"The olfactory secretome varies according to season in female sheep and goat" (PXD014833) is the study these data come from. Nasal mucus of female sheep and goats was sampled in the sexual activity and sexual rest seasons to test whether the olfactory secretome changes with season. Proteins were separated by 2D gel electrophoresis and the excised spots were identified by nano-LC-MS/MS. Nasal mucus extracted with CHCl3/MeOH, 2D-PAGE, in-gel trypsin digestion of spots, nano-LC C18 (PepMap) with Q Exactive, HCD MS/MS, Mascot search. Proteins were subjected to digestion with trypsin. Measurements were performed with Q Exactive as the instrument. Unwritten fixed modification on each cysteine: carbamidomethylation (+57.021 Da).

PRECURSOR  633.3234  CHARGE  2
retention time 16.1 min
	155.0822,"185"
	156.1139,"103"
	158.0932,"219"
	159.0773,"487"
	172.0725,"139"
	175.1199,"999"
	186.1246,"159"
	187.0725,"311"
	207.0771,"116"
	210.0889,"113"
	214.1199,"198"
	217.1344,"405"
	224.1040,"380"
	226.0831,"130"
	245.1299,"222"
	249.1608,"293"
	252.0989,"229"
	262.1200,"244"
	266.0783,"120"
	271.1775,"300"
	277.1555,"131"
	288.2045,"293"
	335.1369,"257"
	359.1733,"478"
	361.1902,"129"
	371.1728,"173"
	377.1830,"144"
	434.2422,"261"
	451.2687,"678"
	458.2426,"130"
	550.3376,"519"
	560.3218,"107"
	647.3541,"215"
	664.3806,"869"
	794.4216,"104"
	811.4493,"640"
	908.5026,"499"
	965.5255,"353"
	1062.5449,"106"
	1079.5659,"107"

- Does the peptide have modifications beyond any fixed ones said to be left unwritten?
  No, nothing to report.

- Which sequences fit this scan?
  1) GENGPFNVYLR (confidence 99%)

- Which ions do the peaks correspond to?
  175.1199 -> y1; 664.3806 -> y5; 451.2687 -> y3; 811.4493 -> y6; 550.3376 -> y4; 908.5026 -> y7; 159.0773 -> a2; 359.1733 -> int. PFN; 217.1344 -> int. PF-CO; 965.5255 -> y8; 187.0725 -> b2; 271.1775 -> y2-NH3; 288.2045 -> y2; 249.1608 -> int. YL-CO; 434.2422 -> y3-NH3; 262.1200 -> int. FN; 245.1299 -> int. PF; 158.0932 -> y1-NH3; 647.3541 -> y5-NH3; 214.1199 -> int. NV; 155.0822 -> int. GP; 186.1246 -> int. NV-CO; 377.1830 -> int. NVY; 172.0725 -> int. NG; 277.1555 -> int. YL; 458.2426 -> int. PFNV; 361.1902 -> int. FNV; 1079.5659 -> y9; 1062.5449 -> y9-NH3; 794.4216 -> y6-NH3

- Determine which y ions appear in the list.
  y1, y2, y3, y4, y5, y6, y7, y8 and y9.

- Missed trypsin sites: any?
  No, none.